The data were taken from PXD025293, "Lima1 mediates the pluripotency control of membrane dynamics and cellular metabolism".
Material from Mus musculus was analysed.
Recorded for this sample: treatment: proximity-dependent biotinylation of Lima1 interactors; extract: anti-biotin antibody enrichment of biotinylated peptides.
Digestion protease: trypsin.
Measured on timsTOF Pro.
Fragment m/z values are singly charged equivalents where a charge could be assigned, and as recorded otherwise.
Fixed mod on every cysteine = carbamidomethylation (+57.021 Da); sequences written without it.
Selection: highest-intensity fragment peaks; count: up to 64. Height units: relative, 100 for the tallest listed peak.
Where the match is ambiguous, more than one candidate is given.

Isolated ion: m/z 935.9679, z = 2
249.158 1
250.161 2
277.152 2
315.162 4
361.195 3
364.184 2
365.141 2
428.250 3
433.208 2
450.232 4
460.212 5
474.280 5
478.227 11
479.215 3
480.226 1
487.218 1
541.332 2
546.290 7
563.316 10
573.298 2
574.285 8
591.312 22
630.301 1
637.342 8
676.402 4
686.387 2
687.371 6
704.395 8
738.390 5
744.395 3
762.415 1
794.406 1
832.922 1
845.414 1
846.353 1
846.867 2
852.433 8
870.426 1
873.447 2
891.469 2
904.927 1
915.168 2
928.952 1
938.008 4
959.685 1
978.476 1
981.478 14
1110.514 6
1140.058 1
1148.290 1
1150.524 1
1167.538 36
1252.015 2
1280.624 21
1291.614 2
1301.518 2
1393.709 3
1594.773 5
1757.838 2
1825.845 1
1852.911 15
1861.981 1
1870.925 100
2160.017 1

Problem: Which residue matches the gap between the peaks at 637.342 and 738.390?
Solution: The residue matching the gap of 101.048 is threonine (T), residue mass 101.048.

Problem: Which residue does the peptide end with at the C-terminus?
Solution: Arginine, symbol R.

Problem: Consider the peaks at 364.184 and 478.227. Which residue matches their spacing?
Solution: Observed 114.043, residue mass 114.043, matched to asparagine (N).

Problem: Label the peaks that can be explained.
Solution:
249.158 a2
277.152 b2
315.162 SNI internal
361.195 y2
364.184 b3
365.141 YSN internal
428.250 SNIL internal
450.232 a4
460.212 b4-18
474.280 y3
478.227 b4
563.316 a5
573.298 b5-18
574.285 b5-17
591.312 b5
637.342 y4
676.402 a6
686.387 b6-18
687.371 b6-17
704.395 b6
738.390 y5
744.395 b7-17
852.433 y6
870.426 y14-18^2
981.478 y7
1110.514 y8
1150.524 y9-17
1167.538 y9
1280.624 y10
1393.709 y11
1594.773 y13
1757.838 y14
1870.925 precursor

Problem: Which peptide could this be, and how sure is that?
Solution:
- LYSNILGEENTYLWR - 0.99

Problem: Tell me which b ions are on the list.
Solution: b2, b3, b4, b5 and b6.

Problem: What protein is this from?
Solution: Solute carrier family 25 member 3 (Slc25a3, Q8VEM8), residues 142 to 156.

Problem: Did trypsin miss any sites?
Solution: None present.

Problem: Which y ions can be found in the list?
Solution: y2, y3, y4, y5, y6, y7, y8, y9, y10, y11, y13 and y14.